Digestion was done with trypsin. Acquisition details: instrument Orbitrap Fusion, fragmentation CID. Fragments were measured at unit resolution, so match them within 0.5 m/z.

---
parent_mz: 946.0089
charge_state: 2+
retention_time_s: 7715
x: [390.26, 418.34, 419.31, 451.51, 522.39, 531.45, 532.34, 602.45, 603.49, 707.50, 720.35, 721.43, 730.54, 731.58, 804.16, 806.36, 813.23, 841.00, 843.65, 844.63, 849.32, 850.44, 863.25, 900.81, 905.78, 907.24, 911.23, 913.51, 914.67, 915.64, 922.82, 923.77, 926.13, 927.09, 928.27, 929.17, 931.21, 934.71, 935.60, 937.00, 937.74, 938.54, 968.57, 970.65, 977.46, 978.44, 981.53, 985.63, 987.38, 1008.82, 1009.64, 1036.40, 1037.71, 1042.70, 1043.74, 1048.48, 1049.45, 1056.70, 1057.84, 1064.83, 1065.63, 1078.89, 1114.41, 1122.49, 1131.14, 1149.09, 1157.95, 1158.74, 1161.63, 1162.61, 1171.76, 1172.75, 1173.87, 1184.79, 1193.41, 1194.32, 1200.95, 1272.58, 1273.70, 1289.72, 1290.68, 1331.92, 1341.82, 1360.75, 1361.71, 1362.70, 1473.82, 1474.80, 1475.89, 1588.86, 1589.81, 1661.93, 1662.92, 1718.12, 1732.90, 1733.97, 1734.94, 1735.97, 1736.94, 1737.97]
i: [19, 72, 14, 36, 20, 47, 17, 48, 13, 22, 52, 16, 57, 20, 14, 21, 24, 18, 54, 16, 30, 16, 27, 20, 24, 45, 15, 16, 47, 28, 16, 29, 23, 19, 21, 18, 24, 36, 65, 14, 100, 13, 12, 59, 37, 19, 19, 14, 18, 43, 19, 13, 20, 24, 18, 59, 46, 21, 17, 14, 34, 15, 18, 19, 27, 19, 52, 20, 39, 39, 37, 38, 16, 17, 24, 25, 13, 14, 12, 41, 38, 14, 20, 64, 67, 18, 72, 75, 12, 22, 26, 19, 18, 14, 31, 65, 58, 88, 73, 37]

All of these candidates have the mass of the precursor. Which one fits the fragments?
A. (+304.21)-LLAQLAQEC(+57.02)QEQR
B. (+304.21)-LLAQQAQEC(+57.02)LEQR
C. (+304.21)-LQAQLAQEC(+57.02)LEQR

Result: A, (+304.21)-LLAQLAQEC(+57.02)QEQR. The counts of b and y ions that match are 18 for A, 11 for B and 5 for C.

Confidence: confident
Interpreted peaks:
418.34	b1
419.31	b1 iso1
531.45	b2
532.34	b2 iso1
602.45	b3
603.49	b3 iso1
720.35	y5
721.43	y5 iso1
730.54	b4
731.58	b4 iso1
843.65	b5
844.63	b5 iso1
849.32	y6
850.44	y6 iso1
914.67	b6
915.64	b6 iso1
937.00	prec-H2O++
977.46	y7
978.44	y7 iso1
1042.70	b7
1043.74	b7 iso1
1048.48	y8
1049.45	y8 iso1
1161.63	y9
1171.76	b8
1272.58	y10-NH3
1273.70	y10-NH3 iso1
1289.72	y10
1290.68	y10 iso1
1331.92	b9
1360.75	y11
1361.71	y11 iso1
1473.82	y12
1474.80	y12 iso1
1588.86	b11
1589.81	b11 iso1